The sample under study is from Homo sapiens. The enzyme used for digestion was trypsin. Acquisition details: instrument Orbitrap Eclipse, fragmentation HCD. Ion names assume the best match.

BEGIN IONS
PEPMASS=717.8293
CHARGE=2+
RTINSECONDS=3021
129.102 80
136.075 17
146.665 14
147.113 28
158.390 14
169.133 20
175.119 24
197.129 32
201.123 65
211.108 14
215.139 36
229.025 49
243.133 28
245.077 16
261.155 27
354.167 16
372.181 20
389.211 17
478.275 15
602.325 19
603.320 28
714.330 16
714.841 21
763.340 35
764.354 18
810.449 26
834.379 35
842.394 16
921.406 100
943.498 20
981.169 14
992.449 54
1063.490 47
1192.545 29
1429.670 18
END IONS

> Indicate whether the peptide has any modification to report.
Yes. Mods: carbamidomethylation on C8.

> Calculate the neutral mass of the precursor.
That works out to 1433.644 Da: (m/z − 1.00728) × 2.

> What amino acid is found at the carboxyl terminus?
Arginine, symbol R.

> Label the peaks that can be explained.
175.12 (y1), 215.14 (a2), 243.13 (b2), 245.08 (internal DE), 354.17 (b3-H2O), 372.18 (b3), 603.32 (y5), 763.34 (y6), 834.38 (y7), 921.41 (y8), 992.45 (y9), 1063.49 (y10), 1192.55 (y11)

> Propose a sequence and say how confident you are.
ELEAASAC[Carbamidomethyl]LDEAR
Reliability: confident
Other contenders: nothing close

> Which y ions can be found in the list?
y1, y5, y6, y7, y8, y9, y10 and y11.